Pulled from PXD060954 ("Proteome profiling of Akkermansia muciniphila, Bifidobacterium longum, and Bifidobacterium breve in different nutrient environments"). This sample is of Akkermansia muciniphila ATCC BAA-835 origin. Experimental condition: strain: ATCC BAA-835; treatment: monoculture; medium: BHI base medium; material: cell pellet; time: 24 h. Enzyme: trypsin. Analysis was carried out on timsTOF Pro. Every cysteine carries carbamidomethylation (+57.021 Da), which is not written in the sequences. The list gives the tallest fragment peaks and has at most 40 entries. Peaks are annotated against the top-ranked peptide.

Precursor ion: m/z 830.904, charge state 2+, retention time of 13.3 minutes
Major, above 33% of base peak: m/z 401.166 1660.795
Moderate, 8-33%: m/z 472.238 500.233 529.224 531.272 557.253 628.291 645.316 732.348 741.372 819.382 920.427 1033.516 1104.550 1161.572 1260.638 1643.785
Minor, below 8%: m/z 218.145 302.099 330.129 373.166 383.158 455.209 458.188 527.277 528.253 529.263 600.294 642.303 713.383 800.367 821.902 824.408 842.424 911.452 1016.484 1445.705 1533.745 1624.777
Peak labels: 531.272 = y5, 645.316 = y6 +N, 732.348 = y7 +S, 819.382 = y8 +S, 920.427 = y9 +T, 1033.516 = y10 +L, 1104.550 = y11 +A, 1161.572 = y12 +G, 1260.638 = y13 +V, 330.129 = b3 +VDD, 401.166 = b4 +A, 500.233 = b5 +V, 557.253 = b6 +G, 628.291 = b7 +A, 741.372 = b8 +L, 842.424 = b9 +T, 1016.484 = b11 +SS, 383.158 = b4-H2O, 824.408 = b9-H2O, 911.452 = b10-H2O, 472.238 = a5, 529.263 = a6, 600.294 = a7, 713.383 = a8, 821.902 = p-H2O^2+, 1660.795 = p, 302.099 = internal DDA
Ranking:
* VDDAVGALTSSNPSEAK - 99%
Modifications: none | Molecular formula: C68H113N19O29 | Theoretical neutral mass: 1659.7952 Da | Intensity explained: 88% | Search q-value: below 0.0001 | Protein's organism: Akkermansia muciniphila